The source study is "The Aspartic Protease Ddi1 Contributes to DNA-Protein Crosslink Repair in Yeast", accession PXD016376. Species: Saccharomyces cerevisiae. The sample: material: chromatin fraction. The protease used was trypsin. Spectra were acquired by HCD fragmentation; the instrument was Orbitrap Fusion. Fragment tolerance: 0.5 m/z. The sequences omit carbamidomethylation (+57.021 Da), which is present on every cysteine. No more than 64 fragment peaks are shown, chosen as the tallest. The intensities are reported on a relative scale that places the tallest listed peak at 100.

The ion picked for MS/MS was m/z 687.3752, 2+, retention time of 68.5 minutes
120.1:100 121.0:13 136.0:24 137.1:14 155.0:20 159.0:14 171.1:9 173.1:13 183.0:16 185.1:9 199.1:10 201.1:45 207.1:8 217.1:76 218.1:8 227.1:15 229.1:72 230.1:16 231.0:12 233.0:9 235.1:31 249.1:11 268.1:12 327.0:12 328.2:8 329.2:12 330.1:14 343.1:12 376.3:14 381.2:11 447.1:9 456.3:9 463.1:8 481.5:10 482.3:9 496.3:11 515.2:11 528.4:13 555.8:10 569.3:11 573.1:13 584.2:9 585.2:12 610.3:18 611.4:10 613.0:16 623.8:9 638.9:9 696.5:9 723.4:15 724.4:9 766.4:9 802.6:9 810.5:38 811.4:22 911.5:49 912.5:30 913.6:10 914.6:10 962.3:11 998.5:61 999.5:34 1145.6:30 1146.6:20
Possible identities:
* IDFSTSLNDLLK[Label:13C(6)15N(2)]: 99%
Calculated monoisotopic mass: 1372.7329 Da
Explained intensity: 52%
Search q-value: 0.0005
Protein: Aminodeoxychorismate lyase (ABZ2, Q03266)
Annotated peaks: immonium F 120.1; b2 229.1; y9 998.5; y8 911.5; a2 201.1; y7 810.5; y9 isotope 999.5; y8 isotope 912.5; y10 1145.6; y7 isotope 811.4; y1 155.0; y10 isotope 1146.6; y5 610.3; y6 723.4; b3 376.3; y2 268.1; y3 381.2; y4 496.3; y8²⁺ 456.3; y6 isotope 724.4; b4 463.1